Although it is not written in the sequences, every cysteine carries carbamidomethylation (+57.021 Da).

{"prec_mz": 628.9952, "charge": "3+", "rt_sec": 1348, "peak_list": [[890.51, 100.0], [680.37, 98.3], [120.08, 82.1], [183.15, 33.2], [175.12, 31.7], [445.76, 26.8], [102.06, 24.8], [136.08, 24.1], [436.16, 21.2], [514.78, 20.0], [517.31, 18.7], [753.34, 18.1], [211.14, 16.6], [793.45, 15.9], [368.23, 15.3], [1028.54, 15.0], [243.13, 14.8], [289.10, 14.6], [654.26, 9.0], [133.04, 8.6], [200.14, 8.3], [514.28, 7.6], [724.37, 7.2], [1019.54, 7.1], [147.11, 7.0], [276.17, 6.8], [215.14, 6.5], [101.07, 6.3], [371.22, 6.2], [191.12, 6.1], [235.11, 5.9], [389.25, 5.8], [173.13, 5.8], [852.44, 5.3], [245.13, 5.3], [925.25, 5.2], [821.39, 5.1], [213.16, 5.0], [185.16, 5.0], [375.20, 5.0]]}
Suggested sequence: AFCQFVLEPIYQLTR
Estimated confidence: 99%
Modified residues: only the fixed ones
Monoisotopic mass: 1883.9604 Da
Error: +1.8 ppm
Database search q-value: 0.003
Observed mass: 1883.964 Da
Marked peaks: [(890.51, "y7"), (680.37, "y5"), (120.08, "F immonium"), (183.15, "PI-CO internal"), (175.12, "y1"), (445.76, "y7++"), (102.06, "E immonium"), (136.08, "Y immonium"), (436.16, "FCQ internal"), (517.31, "y4"), (753.34, "b6"), (211.14, "PI internal"), (793.45, "y6"), (243.13, "LE internal"), (289.10, "CQ internal"), (654.26, "b5"), (133.04, "C(cam) immonium"), (1019.54, "y8"), (276.17, "y2"), (215.14, "LT internal"), (101.07, "Q immonium"), (191.12, "a2"), (389.25, "y3"), (213.16, "VL internal"), (185.16, "VL-CO internal"), (375.20, "QFV internal")]

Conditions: The study's record names Dictyostelium discoideum and Salmonella enterica subsp. enterica serovar Typhimurium str. 14028S. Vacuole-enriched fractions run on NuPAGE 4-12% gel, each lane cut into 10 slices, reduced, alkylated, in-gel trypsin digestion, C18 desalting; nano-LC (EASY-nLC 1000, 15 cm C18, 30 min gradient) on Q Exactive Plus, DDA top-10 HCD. Conditions of this sample: fraction: gel slice 6. Peptides were generated by digestion with trypsin. MS2 fragmentation method: HCD.